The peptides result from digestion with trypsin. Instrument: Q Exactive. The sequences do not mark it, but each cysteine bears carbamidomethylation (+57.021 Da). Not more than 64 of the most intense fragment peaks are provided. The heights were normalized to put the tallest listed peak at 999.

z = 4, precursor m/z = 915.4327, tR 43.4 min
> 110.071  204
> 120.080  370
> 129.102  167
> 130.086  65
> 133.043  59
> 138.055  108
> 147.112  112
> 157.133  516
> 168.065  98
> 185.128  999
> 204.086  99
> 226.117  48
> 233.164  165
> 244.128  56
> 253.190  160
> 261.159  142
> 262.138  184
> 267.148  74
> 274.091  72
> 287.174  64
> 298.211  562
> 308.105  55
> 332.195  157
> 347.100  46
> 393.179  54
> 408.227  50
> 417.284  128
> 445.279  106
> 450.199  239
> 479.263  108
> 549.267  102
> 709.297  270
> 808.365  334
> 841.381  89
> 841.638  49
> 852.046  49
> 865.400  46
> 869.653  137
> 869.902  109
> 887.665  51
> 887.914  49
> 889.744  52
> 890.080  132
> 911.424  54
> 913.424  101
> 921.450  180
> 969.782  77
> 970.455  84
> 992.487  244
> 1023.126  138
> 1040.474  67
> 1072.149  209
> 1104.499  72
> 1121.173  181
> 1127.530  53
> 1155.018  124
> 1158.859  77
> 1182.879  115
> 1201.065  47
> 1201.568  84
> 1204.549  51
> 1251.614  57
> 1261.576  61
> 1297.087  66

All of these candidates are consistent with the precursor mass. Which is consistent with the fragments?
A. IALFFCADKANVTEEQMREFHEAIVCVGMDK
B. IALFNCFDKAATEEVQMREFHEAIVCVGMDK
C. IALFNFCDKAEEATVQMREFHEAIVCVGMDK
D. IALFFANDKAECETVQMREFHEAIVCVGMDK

A

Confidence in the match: 99%
Annotated peaks:
b2: 185.128
b3: 298.211
a2: 157.133
immonium F: 120.080
y7: 808.365
y6: 709.297
y9: 992.487
y4: 450.199
y27^3: 1072.149
immonium H: 110.071
y2: 262.138
y28^3: 1121.173
y8: 921.450
y1-18: 129.102
LF-28 internal: 233.164
ALF internal: 332.195
LF internal: 261.159
y26^3: 1023.126
b22^3 M+1: 890.080
a4: 417.284
y19^2: 1155.018
y1: 147.112
ALFF internal: 479.263
b4: 445.279
y5: 549.267
b23^3: 913.424
y21^3: 841.381
b20^2 M+1: 1201.568
y29^3: 1158.859
y25^3: 969.782
y18^2: 1104.499
y22^2: 1297.087
y1-17: 130.086
y21^2: 1261.576
immonium C(cam): 133.043
b11: 1251.614
y2-18: 244.128
FC internal: 308.105
y15^2: 911.424
y3: 393.179
b19^2: 1127.530
b22^3: 889.744
y20^2: 1204.549
LFF internal: 408.227
b20^2: 1201.065
CAD internal: 347.100